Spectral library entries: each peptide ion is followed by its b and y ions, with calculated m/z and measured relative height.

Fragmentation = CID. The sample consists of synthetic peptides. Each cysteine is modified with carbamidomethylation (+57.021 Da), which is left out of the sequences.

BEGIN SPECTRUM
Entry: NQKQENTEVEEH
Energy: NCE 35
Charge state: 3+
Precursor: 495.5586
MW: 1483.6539
Ion m/z,norm. int.,assignment
156.077,3,y1
243.109,15,b2
257.119,3,y4^2
285.119,6,y2
314.656,3,b5^2
371.204,2,b3
371.678,23,b6^2
414.162,29,y3
422.201,18,b7^2
429.185,6,y7^2
486.723,32,b8^2
513.230,58,y4
536.257,6,b9^2
600.778,5,b10^2
621.784,100,y10^2
628.305,5,b5
642.273,23,y5
685.813,5,y11^2
742.348,3,b6
743.321,11,y6
843.396,5,b7
END SPECTRUM

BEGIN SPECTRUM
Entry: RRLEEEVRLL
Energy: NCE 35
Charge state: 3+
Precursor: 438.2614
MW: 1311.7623
Ion m/z,norm. int.,assignment
157.108,8,b2^2
201.147,8,y3^2
245.186,8,y2
278.172,50,b4^2
342.693,50,b5^2
407.214,100,b6^2
426.294,17,b3
456.749,17,b7^2
500.355,83,y4
534.799,8,b8^2
591.341,17,b9^2
629.398,50,y5
758.441,33,y6
END SPECTRUM

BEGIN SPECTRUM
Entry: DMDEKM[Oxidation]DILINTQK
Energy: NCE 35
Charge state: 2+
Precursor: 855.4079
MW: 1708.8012
Ion m/z,norm. int.,assignment
275.171,5,y2
362.102,11,b3
376.219,21,y3
415.261,1,y7^2
441.154,2,b7^2
472.774,13,y8^2
490.262,70,y4
491.144,29,b4
554.238,3,b9^2
603.346,52,y5
610.781,31,b10^2
619.239,8,b5
667.802,3,b11^2
674.861,70,y11^2
716.430,82,y6
718.326,8,b12^2
732.374,41,y12^2
766.275,60,b6
782.355,4,b13^2
797.894,100,y13^2
829.514,54,y7
881.302,28,b7
944.541,47,y8
994.386,39,b8
1091.577,57,y9
1107.470,32,b9
1219.672,17,y10
1220.554,60,b10
1334.597,12,b11
1348.714,3,y11
1435.644,4,b12
1463.741,2,y12
1563.703,5,b13
END SPECTRUM

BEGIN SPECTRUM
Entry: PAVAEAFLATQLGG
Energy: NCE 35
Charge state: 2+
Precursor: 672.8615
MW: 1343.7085
Ion m/z,norm. int.,assignment
246.145,8,y3
268.166,5,b3
339.203,3,b4
374.203,11,y4
468.245,17,b5
475.251,61,y5
539.282,27,b6
546.288,69,y6
659.372,70,y7
686.351,56,b7
799.435,100,b8
806.441,22,y8
870.472,98,b9
877.478,16,y9
971.520,23,b10
1006.520,6,y10
1077.557,12,y11
1099.578,36,b11
END SPECTRUM

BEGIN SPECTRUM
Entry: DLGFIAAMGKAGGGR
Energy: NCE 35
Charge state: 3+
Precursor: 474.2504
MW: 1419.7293
Ion m/z,norm. int.,assignment
229.118,17,b2
286.140,4,b3
301.672,3,y7^2
346.183,5,y4
367.192,3,y8^2
402.711,6,y9^2
417.220,7,y5
433.208,9,b4
494.771,28,y11^2
502.765,3,b10^2
538.284,4,b11^2
546.292,6,b5
568.306,14,y12^2
596.816,100,y13^2
602.337,1,y7
653.358,3,y14^2
688.366,2,b7
END SPECTRUM

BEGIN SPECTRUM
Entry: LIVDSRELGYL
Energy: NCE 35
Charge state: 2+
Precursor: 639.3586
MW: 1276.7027
Ion m/z,norm. int.,assignment
227.175,16,b2
295.165,12,y2
326.244,4,b3
352.187,13,y3
441.271,4,b4
465.271,5,y4
492.280,4,b9^2
526.275,27,y9^2
528.303,1,b5
573.811,100,b10^2
582.817,3,y10^2
594.313,3,y5
684.404,6,b6
750.414,4,y6
813.446,10,b7
837.446,10,y7
926.531,53,b8
952.473,22,y8
983.552,30,b9
1051.542,57,y9
1146.615,11,b10
1164.626,1,y10
END SPECTRUM

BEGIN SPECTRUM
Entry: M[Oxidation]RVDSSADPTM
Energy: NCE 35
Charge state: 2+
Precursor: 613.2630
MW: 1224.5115
Ion m/z,norm. int.,assignment
251.106,6,y2
348.159,56,y3
403.212,4,b3
439.687,3,b8^2
463.186,15,y4
488.214,9,b9^2
518.239,6,b4
534.223,1,y5
538.737,51,b10^2
539.745,5,y10^2
605.271,52,b5
692.303,4,b6
708.287,4,y7
763.340,22,b7
823.314,1,y8
878.367,100,b8
922.382,3,y9
975.420,3,b9
1076.468,5,b10
END SPECTRUM

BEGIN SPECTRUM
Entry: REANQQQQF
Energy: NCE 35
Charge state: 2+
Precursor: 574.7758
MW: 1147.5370
Ion m/z,norm. int.,assignment
166.086,2,y1
286.151,5,b2
294.145,17,y2
300.148,1,b5^2
357.188,9,b3
364.178,4,b6^2
422.203,8,y3
428.207,16,b7^2
471.231,10,b4
492.236,100,b8^2
550.262,10,y4
599.290,19,b5
678.321,4,y5
727.348,27,b6
792.363,4,y6
855.407,48,b7
863.401,2,y7
983.465,3,b8
END SPECTRUM

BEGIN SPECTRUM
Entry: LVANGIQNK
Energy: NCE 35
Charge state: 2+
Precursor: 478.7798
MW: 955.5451
Ion m/z,norm. int.,assignment
213.160,28,b2
261.156,5,y2
284.197,5,b3
372.704,7,y7^2
389.214,8,y3
398.240,4,b4
422.238,3,y8^2
455.261,2,b5
502.298,3,y4
559.320,8,y5
568.345,8,b6
673.363,14,y6
696.404,3,b7
744.400,100,y7
810.447,2,b8
843.468,3,y8
END SPECTRUM

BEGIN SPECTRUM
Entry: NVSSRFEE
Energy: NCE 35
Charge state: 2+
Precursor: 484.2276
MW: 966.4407
Ion m/z,norm. int.,assignment
148.060,2,y1
214.119,30,b2
277.103,2,y2
301.151,2,b3
410.701,4,b7^2
424.171,2,y3
427.206,4,y7^2
544.284,2,b5
580.273,1,y4
667.305,8,y5
691.352,3,b6
754.337,100,y6
820.395,10,b7
END SPECTRUM

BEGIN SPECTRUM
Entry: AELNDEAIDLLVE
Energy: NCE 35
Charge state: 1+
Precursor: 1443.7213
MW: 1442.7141
Ion m/z,norm. int.,assignment
543.241,3,b5
701.408,2,y6
743.321,4,b7
856.405,12,b8
971.432,17,b9
1016.515,2,y9
1084.516,58,b10
1197.600,100,b11
1243.642,1,y11
1296.668,100,b12
END SPECTRUM

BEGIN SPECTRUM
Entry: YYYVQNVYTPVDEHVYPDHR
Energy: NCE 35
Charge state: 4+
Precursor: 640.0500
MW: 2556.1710
Ion m/z,norm. int.,assignment
312.178,7,y2
327.134,7,b2
455.218,12,y11^3
488.900,7,y12^3
490.197,7,b3
524.258,3,y4
526.749,9,y8^2
543.255,11,y13^3
576.278,5,y14^3
584.263,9,y9^2
589.266,8,b4
614.292,3,y15^3
633.797,2,y10^2
656.978,3,y16^3
682.323,48,y11^2
687.321,1,y5
690.001,2,y17^3
717.324,4,b5
732.847,43,y12^2
744.355,8,y18^3
786.389,1,y6
795.027,1,b19^3
798.710,1,y19^3
814.379,100,y13^2
831.367,19,b6
863.913,3,y14^2
886.402,2,b14^2
920.934,3,y15^2
930.436,13,b7
1052.491,1,y8
1093.499,2,b8
1194.547,1,b9
END SPECTRUM

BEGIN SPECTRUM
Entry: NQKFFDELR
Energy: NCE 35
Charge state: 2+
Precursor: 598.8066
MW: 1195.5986
Ion m/z,norm. int.,assignment
175.119,3,y1
243.109,16,b2
288.203,28,y2
340.174,2,y5^2
371.204,5,b3
417.246,34,y3
477.756,28,y7^2
518.272,17,b4
532.273,19,y4
541.785,5,y8^2
665.341,4,b5
679.341,47,y5
780.367,26,b6
826.409,100,y6
909.410,14,b7
954.504,47,y7
1022.494,3,b8
END SPECTRUM